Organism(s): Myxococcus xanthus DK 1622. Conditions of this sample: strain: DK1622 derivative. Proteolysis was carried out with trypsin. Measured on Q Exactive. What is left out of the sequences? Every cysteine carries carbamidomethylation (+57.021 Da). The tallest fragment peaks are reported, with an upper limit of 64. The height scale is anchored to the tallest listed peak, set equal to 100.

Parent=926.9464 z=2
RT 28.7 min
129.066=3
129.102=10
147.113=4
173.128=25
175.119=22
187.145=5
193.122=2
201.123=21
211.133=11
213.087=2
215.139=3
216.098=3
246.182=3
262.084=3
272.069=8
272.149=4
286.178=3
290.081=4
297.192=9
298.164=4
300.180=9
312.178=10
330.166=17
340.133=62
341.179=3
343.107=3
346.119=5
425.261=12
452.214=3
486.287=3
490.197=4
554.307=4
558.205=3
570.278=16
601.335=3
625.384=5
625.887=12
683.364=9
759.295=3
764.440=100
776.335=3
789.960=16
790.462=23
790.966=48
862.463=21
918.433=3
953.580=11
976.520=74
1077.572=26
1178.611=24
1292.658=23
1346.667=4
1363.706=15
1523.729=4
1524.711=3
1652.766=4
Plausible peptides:
* TVECANTTPDPLELHR, confident, 99%
Chemical formula: C77H125N23O28S
Explained intensity: 58%
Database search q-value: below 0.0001
Protein: UDP-N-acetylmuramoyl-L-alanyl-D-glutamate--2,6-diaminopimelate ligase (murE, Q1D0S5)
Protein positions: 146-161
Protein's organism: Myxococcus xanthus
Peak annotations:
129.066=3 <none>
129.102=10 <none>
147.113=4 <none>
173.128=25 <a2>
175.119=22 <y1>
187.145=5 <none>
193.122=2 <none>
201.123=21 <b2>
211.133=11 <none>
213.087=2 <internal-PD>
215.139=3 <none>
216.098=3 <internal-NT>
246.182=3 <none>
262.084=3 <internal-EC-CO>
272.069=8 <internal-EC-H2O>
272.149=4 <none>
286.178=3 <none>
290.081=4 <internal-EC>
297.192=9 <none>
298.164=4 <none>
300.180=9 <none>
312.178=10 <y2>
330.166=17 <b3>
340.133=62 <none>
341.179=3 <none>
343.107=3 <none>
346.119=5 <internal-CAN>
425.261=12 <y3>
452.214=3 <none>
486.287=3 <none>
490.197=4 <b4>
554.307=4 <y4>
558.205=3 <none>
570.278=16 <none>
601.335=3 <none>
625.384=5 <none>
625.887=12 <none>
683.364=9 <none>
759.295=3 <b7-NH3>
764.440=100 <y6>
776.335=3 <b7>
789.960=16 <none>
790.462=23 <none>
790.966=48 <none>
862.463=21 <none>
918.433=3 <prec-NH3 2+>
953.580=11 <none>
976.520=74 <y8>
1077.572=26 <y9>
1178.611=24 <y10>
1292.658=23 <y11>
1346.667=4 <y12-NH3>
1363.706=15 <y12>
1523.729=4 <y13>
1524.711=3 <b14-NH3>
1652.766=4 <y14>